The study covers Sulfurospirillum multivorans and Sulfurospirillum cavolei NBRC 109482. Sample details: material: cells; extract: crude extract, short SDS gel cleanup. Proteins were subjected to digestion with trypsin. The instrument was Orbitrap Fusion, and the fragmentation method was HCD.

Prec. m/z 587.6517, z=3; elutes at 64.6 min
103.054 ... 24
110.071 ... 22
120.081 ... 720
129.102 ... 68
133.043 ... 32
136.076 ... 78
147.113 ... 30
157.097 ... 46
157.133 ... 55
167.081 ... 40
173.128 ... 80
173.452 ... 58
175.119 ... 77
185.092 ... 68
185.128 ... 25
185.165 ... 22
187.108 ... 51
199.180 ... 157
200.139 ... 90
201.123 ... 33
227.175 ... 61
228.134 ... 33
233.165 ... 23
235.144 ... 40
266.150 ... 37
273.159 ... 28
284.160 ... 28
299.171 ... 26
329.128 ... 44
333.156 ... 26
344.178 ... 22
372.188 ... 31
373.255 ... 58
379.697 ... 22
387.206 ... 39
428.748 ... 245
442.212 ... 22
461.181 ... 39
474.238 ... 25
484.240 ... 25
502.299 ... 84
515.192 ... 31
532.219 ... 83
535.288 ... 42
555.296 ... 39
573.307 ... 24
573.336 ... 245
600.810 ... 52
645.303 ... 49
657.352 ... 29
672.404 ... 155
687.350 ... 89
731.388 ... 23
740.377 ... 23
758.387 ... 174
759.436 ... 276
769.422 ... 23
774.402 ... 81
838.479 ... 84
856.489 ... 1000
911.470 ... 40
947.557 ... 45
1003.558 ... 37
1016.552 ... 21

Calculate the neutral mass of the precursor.
From (m/z − 1.00728) × 3 we get 1759.933 Da.

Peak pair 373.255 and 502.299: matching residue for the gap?
The residue matching the gap of 129.044 is glutamate (E), residue mass 129.043.

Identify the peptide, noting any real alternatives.
IIC(cam)SVNAFPSVAEVVR
Posterior probability: 99%

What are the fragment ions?
120.081 = Imm-F; 133.043 = Imm-C(cam); 157.097 = PS-28 internal; 167.081 = PS-18 internal; 175.119 = y1; 185.092 = PS internal; 187.108 = SV internal; 199.180 = a2; 227.175 = b2; 266.150 = PSV-18 internal; 284.160 = PSV internal; 333.156 = NAF internal; 372.188 = SVNA internal; 373.255 = y3; 387.206 = b3; 428.748 = y8^2+; 461.181 = C(cam)SVN internal; 474.238 = b4; 484.240 = PSVAE internal; 502.299 = y4; 555.296 = b5-18; 573.307 = b5; 573.336 = y5; 672.404 = y6; 687.350 = b6; 740.377 = b7-18; 758.387 = b7; 759.436 = y7; 838.479 = y8-18; 856.489 = y8; 1003.558 = y9

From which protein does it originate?
DegT/DnrJ/EryC1/StrS aminotransferase family protein (CFH80_06310, A0A2D3W8E0, Sulfurospirillum cavolei), residues 72 to 87; number of other genes with the same peptide: 1.

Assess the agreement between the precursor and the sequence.
m/z calculated: 587.6503. Resulting error: +2.4 ppm.